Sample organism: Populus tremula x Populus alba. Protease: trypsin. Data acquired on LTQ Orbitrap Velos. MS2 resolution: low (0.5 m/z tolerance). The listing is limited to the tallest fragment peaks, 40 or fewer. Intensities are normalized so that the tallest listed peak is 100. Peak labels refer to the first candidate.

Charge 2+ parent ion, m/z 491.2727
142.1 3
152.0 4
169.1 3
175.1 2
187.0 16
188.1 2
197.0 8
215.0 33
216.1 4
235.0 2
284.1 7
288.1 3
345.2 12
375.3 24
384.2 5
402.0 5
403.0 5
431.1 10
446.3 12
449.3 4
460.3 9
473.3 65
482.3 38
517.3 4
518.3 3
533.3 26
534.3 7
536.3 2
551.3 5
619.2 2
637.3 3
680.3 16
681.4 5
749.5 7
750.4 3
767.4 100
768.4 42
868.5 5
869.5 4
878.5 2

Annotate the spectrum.
mz,ion
767.4,y7
768.4,y7 isotope
482.3,precursor-H2O++
215.0,b2
533.3,y5
375.3,y7-H2O++
187.0,a2
680.3,y6
345.2,y3
446.3,y4
431.1,b4-H2O
197.0,b2-H2O
284.1,b3-H2O
749.5,y7-H2O
534.3,y5 isotope
868.5,y8
681.4,y6 isotope
384.2,y7++
449.3,b4
869.5,y8 isotope
288.1,y2
637.3,b6
175.1,y1
536.3,b5
619.2,b6-H2O

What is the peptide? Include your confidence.
#1 LTSFSTGLR (prob. 99%)

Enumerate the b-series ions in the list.
b2, b4, b5 and b6.